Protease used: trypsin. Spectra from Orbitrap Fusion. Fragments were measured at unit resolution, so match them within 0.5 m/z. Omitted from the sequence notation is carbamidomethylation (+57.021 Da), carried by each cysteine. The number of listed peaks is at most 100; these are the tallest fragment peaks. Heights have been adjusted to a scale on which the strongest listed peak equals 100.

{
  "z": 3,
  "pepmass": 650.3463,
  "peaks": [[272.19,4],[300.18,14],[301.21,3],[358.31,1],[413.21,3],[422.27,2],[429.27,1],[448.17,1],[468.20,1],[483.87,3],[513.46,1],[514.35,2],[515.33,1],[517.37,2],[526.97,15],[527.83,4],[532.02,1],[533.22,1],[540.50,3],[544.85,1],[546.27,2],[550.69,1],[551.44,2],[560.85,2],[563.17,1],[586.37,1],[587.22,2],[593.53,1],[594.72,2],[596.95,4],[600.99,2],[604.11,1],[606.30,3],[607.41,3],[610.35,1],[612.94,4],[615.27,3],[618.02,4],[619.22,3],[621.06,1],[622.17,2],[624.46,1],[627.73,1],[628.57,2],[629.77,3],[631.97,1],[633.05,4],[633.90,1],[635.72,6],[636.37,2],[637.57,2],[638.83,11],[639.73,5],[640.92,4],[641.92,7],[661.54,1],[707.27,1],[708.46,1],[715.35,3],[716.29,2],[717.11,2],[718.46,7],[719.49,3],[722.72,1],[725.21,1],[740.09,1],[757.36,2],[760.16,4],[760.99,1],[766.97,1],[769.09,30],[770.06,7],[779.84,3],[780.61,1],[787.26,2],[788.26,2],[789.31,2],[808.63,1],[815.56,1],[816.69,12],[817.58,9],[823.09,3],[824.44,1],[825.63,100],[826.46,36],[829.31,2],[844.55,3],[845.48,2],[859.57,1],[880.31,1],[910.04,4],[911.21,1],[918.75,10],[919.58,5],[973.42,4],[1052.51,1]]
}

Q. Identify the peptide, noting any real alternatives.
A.
* IWITNEIIHNPTVNER (99%)

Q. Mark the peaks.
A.
a2 272.19
b2 300.18
b3 413.21
b4 514.35
b4 isotope 515.33
y4 517.37
y9++ 540.50
y10++ 596.95
b10++ 618.02
y6 715.35
y12++ 718.46
y13++ 769.09
y14-H2O++ 816.69
y14++ 825.63
y15++ 918.75

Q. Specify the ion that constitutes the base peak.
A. m/z 825.63 represents y14++, namely the last 14 residues (ITNEIIHNPTVNER), charge 2+.

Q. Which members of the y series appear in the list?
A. y4, y6, y9, y10, y12, y13, y14 and y15.

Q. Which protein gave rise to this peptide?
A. 4-hydroxy-3-methylbut-2-enyl diphosphate reductase (KP509_03G069700, A0A8T2V8P8), residues 145 to 160.

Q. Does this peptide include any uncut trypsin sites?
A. No.